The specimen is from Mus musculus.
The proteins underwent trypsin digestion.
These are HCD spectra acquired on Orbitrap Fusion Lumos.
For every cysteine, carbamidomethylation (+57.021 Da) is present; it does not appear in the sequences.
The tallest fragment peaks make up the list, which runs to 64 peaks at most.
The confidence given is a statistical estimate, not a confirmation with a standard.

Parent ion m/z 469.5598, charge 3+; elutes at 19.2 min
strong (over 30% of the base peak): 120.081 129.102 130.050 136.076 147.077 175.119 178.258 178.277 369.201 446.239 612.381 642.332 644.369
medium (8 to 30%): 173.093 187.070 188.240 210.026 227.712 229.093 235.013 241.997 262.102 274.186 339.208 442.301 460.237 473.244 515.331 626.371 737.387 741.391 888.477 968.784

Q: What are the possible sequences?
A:
1. RKQNDVFGEADQ (99%)

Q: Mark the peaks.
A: 120.081 = F immonium | 130.050 = y1-NH3+ | 147.077 = y1+ | 262.102 = y2+ | 473.244 = b8++ | 642.332 = b5+ | 741.391 = b6+ | 888.477 = b7+